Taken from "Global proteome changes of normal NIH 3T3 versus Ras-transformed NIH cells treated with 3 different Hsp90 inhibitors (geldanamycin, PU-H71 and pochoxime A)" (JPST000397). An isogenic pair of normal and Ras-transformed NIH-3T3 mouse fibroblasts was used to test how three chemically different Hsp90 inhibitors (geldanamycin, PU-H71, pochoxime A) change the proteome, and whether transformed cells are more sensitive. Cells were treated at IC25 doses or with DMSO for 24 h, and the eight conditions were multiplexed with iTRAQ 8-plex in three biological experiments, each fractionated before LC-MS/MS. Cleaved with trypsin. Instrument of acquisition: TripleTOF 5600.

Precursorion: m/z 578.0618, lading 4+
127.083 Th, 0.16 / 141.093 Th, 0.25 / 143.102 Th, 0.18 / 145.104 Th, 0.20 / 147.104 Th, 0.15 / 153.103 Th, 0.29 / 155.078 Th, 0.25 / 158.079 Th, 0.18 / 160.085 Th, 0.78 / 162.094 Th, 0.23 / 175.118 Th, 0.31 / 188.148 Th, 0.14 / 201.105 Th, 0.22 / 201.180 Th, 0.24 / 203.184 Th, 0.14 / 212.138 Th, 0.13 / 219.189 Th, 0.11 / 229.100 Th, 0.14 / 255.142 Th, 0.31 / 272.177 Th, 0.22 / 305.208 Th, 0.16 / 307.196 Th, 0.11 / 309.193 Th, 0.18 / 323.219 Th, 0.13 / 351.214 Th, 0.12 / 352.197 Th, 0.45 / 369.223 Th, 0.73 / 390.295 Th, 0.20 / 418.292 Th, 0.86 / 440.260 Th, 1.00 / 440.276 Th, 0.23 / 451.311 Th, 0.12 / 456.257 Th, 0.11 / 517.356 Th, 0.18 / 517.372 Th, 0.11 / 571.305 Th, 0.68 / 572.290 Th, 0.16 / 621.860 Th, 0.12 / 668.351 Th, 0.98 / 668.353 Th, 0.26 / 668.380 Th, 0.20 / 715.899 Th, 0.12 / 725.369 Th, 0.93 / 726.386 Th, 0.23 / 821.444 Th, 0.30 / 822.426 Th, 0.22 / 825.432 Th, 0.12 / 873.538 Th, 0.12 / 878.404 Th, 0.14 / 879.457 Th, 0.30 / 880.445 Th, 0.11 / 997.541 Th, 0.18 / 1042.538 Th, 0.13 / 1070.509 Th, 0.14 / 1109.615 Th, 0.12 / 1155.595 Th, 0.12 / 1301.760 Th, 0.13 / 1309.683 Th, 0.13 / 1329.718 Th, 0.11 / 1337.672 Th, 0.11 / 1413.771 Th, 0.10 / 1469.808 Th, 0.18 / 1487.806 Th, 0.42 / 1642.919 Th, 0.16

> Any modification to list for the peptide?
Yes. Modification entry: an iTRAQ 8-plex tag on the N-terminus.

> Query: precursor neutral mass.
With 1.00728 as the proton mass, (m/z − 1.00728) × 4 = 2308.218 Da.

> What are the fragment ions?
y1 +R = 175.118, y2 +P = 272.177, y3 +P = 369.223, y4 +A = 440.260, y5 +M = 571.305, y6 +P = 668.353, y7 +G = 725.369, y8 +P = 822.426, y9 +G = 879.457, b1 +[iTRAQ8plex]-I = 418.292, b2 +V = 517.372, b5 +AER = 873.538, b9^2 = 621.860, b10 +S = 1329.718, b11^2 +T = 715.899, b12 +G = 1487.806, b14^2 +PG = 821.444, y2-NH3 = 255.142, y3-H2O = 351.214, y3-NH3 = 352.197, b11-NH3 = 1413.771, b12-H2O = 1469.808, a1 = 390.295, int(PM-CO) = 201.105, int(PM) = 229.100, int(VAER) = 456.257

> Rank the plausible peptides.
1) [iTRAQ8plex]-IVAERPGTNSTGPGPMAPPR - 99%

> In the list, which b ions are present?
b1, b2, b5, b9, b10, b11, b12 and b14.

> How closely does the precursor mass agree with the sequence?
The m/z calculates to 578.0639, so the error is -3.6 ppm.